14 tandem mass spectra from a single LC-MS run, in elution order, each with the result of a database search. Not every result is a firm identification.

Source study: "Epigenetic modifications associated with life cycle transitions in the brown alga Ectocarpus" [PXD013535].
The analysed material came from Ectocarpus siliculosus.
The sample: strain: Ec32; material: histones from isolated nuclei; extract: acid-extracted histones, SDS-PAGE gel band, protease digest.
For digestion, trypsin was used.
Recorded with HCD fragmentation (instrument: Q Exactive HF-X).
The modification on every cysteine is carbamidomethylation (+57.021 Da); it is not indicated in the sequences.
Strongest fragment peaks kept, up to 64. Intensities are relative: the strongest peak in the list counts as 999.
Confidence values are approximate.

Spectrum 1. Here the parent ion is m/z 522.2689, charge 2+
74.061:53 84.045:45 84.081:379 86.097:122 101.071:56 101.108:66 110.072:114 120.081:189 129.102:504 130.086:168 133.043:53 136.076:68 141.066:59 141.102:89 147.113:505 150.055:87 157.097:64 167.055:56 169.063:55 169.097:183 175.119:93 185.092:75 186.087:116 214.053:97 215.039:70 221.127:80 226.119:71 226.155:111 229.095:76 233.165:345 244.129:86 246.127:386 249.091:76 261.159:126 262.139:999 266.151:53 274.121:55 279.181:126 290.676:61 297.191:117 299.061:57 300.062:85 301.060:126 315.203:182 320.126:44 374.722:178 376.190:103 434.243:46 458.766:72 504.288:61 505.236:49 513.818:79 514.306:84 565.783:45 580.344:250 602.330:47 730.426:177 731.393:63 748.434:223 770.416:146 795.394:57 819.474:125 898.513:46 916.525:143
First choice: not identified
A peptide near this m/z would explain some peaks: KPAPAPPAPAK (2+, m/z 522.81): y_1 147.113, b_2 226.155, b_3 297.191, y_3 315.203, y_6 580.344, b_8 730.426, y_8 748.434, y_9 819.474, b_10 898.513, y_10 916.525

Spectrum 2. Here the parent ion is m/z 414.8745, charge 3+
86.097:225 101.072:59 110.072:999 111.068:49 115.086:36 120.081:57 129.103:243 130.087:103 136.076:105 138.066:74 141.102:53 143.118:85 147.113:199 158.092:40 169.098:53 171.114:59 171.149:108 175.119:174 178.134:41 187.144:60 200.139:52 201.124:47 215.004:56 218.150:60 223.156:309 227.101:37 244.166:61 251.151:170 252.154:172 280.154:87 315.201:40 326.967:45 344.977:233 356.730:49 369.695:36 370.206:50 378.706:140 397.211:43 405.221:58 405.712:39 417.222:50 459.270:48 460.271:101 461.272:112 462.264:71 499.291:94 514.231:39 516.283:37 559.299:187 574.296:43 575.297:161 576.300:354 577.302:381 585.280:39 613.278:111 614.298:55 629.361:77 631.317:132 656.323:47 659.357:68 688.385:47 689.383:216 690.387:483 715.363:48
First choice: GRGGGGGGGAPTWR
ID confidence: toss-up
Assignments:
158.092 → y_1-NH3
175.119 → y_1
280.154 → y_4++
559.299 → y_4
613.278 → b_9

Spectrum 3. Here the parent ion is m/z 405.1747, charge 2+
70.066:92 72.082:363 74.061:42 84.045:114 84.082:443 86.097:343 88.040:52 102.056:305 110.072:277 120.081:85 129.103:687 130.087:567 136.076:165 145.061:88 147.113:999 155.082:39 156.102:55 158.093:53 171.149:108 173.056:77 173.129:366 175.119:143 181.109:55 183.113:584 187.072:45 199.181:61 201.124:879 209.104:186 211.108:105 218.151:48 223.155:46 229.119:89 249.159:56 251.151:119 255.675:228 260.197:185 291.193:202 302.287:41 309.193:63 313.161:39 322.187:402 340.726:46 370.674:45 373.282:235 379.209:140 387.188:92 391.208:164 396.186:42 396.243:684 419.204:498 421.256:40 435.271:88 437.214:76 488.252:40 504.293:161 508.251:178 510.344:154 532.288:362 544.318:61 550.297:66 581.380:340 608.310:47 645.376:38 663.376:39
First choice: DGEEGFR
ID confidence: likely
Assignments:
84.045 → immonium E-H2O
88.040 → a_1
102.056 → immonium E
120.081 → immonium F
145.061 → a_2
158.093 → y_1-NH3
173.056 → b_2
175.119 → y_1
322.187 → y_2
379.209 → y_3
508.251 → y_4

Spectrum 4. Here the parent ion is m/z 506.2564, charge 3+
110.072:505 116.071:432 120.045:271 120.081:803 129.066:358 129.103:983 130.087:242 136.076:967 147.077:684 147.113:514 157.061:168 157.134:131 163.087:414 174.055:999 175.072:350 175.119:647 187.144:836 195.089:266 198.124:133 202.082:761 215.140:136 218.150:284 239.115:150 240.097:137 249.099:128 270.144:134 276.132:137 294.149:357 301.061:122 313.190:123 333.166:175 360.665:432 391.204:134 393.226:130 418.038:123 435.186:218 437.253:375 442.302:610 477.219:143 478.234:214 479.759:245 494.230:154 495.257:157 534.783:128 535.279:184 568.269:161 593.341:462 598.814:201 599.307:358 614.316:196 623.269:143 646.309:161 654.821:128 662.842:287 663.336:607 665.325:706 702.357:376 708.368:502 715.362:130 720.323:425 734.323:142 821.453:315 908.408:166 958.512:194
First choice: SSQQQHLDGVYVR
ID confidence: near certain
Formula: C64H101N21O22
Precursor mass error: +2.9 ppm
Taxon: Ectocarpus siliculosus
Order not shown by the fragments: G9-V10, Y11-V12
Assignments:
110.072 → immonium H
136.076 → immonium Y
147.077 → a_2
157.061 → b_2-H2O
175.072 → b_2
175.119 → y_1
435.186 → internal DGVY
437.253 → y_3
479.759 → y_8++
534.783 → y_9-H2O++
535.279 → y_9-NH3++
593.341 → y_5
598.814 → y_10-H2O++
599.307 → y_10-NH3++
662.842 → y_11-H2O++
663.336 → y_11-NH3++
708.368 → y_6
715.362 → y_12++
821.453 → y_7
958.512 → y_8

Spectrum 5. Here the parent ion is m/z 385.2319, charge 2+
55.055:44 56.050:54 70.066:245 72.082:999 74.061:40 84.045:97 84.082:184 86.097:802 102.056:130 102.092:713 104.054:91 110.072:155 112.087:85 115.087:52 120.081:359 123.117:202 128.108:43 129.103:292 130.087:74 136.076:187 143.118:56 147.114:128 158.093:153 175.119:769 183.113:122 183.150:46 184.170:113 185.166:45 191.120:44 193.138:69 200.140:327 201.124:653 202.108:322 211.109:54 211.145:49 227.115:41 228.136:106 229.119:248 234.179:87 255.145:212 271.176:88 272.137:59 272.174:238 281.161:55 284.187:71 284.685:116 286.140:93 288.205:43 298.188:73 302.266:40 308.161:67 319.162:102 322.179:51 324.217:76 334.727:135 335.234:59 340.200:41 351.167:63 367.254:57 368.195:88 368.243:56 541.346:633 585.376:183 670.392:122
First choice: VEGVIPR
ID confidence: toss-up
Assignments:
70.066 → immonium P
72.082 → immonium V
84.045 → immonium E-H2O
86.097 → immonium L/I
102.056 → immonium E
112.087 → immonium R-NH3
158.093 → y_1-NH3
175.119 → y_1
183.150 → internal IP-CO
201.124 → a_2
211.109 → b_2-H2O
211.145 → internal IP
229.119 → b_2
255.145 → y_2-NH3
271.176 → y_5++
272.174 → y_2
286.140 → b_3
541.346 → y_5
670.392 → y_6

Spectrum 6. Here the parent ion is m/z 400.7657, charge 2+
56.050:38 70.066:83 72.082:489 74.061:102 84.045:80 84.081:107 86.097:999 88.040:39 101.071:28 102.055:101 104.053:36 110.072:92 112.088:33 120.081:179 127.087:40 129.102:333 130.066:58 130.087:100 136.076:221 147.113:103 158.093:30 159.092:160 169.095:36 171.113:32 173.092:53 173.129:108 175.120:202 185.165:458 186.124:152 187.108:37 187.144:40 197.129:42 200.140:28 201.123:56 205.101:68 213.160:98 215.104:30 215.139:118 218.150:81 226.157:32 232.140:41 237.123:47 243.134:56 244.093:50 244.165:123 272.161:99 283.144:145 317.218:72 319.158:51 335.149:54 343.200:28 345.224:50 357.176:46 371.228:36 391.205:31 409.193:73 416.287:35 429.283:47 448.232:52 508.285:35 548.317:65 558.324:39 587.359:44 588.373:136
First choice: VITAVVAK
ID confidence: very likely
Formula: C37H69N9O10
Precursor mass error: +0.1 ppm
Taxon: Ectocarpus siliculosus
Order not shown by the fragments: V1-I2
Assignments:
72.082 → immonium V
74.061 → immonium T
84.081 → immonium K-NH3
86.097 → immonium L/I
129.102 → y_1-H2O
130.087 → y_1-NH3
147.113 → y_1
171.113 → internal AV
173.092 → internal TA
185.165 → a_2
187.144 → internal IT-CO
197.129 → internal IT-H2O
200.140 → y_2-H2O
201.123 → y_2-NH3
213.160 → b_2
215.139 → internal IT
218.150 → y_2
244.165 → y_5++
272.161 → internal TAV
317.218 → y_3
371.228 → internal TAVV
416.287 → y_4
588.373 → y_6

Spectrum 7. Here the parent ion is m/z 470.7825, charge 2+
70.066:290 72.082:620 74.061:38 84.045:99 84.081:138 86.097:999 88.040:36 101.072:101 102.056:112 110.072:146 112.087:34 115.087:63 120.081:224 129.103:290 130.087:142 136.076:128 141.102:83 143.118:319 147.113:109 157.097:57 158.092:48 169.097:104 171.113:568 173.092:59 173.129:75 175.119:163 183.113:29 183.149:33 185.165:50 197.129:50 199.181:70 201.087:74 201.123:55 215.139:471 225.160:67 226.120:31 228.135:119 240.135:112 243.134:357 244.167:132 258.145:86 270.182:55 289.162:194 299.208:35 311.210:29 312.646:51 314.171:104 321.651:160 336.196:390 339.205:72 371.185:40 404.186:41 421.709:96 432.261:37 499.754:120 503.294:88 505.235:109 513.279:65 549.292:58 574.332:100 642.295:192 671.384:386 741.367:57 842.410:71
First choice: VAVPAAVSAR
ID confidence: very likely
Formula: C41H73N13O12
Precursor mass error: +0.3 ppm
Taxon: Ectocarpus siliculosus
Order not shown by the fragments: V1-A2, V7-A9
Assignments:
70.066 → immonium P
72.082 → immonium V
112.087 → immonium R-NH3
143.118 → a_2
158.092 → y_1-NH3
171.113 → b_2
175.119 → y_1
240.135 → internal PAA
258.145 → internal AVS
270.182 → b_3
336.196 → y_7++
339.205 → internal AVPA
432.261 → y_4
503.294 → y_5
574.332 → y_6
671.384 → y_7

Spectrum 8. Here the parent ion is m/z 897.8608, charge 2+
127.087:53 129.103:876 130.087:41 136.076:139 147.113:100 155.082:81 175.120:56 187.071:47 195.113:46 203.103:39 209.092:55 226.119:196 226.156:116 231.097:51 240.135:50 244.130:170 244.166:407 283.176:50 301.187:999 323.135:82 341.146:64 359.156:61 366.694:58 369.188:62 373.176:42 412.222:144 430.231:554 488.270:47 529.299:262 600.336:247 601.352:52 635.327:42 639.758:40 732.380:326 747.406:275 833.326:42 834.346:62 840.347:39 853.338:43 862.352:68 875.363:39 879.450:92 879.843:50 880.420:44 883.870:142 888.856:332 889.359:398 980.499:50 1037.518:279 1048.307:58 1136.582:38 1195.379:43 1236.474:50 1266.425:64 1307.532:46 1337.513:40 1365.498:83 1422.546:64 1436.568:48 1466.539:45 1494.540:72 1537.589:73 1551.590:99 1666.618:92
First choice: KEEEEEDDDDDTVAR
ID confidence: toss-up
Assignments:
175.120 → y_1
240.135 → b_2-H2O
888.856 → p-H2O++
889.359 → b_7
1537.589 → y_13
1666.618 → y_14

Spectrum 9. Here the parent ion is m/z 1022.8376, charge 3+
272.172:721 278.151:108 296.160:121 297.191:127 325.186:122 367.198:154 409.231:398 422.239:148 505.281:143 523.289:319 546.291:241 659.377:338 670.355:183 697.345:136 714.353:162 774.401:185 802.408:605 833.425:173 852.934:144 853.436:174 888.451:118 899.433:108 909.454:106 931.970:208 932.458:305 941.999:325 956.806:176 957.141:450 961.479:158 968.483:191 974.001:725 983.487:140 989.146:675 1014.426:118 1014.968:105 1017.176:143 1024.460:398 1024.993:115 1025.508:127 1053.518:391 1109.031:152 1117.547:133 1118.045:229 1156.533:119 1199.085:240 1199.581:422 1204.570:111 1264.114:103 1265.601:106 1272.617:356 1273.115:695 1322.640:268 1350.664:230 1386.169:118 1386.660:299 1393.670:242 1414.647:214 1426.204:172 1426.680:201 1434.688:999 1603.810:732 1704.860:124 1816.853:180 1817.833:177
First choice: no confident match

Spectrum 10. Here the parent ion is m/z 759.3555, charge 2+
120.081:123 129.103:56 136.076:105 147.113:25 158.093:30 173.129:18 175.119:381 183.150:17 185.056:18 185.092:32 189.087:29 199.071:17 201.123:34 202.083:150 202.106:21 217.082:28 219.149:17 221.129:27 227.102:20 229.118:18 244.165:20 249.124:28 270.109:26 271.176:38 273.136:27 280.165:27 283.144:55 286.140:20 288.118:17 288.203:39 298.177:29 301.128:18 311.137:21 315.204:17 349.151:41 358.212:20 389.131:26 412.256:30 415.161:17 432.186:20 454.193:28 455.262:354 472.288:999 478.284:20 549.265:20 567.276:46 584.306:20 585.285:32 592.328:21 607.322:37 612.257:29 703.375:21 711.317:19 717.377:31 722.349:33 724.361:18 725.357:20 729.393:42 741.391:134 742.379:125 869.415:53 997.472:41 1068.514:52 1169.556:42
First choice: not identified

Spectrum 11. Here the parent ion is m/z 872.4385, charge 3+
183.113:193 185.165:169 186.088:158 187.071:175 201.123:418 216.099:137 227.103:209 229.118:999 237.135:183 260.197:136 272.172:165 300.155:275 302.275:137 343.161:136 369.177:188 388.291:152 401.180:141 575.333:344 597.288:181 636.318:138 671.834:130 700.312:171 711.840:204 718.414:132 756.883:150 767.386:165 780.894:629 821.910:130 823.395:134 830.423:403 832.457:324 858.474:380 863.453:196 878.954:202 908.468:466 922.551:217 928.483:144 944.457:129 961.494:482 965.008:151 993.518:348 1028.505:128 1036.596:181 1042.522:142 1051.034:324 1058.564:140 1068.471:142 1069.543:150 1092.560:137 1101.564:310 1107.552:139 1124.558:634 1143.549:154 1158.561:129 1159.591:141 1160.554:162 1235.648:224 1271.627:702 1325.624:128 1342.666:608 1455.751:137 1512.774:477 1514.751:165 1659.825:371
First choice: not identified

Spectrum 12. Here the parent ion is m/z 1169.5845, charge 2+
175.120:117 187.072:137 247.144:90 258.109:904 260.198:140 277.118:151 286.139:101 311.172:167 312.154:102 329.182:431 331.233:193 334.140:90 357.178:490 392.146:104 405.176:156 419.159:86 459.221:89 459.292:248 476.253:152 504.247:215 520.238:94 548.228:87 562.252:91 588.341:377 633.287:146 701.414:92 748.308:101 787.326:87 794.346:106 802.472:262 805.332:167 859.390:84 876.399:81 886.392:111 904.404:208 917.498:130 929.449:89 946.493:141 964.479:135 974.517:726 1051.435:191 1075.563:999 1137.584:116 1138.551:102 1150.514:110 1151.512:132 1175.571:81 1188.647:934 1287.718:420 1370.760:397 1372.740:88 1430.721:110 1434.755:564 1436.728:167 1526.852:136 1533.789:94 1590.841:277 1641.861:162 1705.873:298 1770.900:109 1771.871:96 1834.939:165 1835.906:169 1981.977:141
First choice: no reliable match

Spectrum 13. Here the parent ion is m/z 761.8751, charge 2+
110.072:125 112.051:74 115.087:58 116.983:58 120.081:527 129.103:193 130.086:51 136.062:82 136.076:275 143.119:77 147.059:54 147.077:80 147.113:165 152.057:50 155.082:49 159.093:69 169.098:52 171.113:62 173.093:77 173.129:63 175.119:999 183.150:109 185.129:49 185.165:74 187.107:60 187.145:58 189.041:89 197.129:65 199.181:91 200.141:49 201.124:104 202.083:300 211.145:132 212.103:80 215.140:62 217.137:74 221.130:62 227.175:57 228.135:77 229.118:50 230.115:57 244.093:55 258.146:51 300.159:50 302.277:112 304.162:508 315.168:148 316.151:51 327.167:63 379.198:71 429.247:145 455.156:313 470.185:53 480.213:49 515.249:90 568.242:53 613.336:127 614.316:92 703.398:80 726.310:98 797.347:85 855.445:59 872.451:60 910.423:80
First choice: not identified

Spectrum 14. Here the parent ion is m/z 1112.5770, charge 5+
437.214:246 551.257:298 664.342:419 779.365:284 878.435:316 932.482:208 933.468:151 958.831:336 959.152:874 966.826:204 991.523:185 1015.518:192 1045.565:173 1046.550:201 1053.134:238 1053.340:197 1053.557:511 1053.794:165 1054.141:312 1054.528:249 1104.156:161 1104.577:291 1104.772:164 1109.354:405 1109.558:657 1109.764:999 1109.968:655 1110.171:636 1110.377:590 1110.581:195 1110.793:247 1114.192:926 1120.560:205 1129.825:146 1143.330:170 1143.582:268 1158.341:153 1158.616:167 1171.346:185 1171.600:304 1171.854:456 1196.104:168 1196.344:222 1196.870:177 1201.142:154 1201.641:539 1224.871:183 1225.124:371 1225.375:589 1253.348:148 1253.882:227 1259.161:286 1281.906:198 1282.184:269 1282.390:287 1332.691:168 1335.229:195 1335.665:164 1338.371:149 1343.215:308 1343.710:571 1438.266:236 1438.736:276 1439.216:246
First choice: no confident match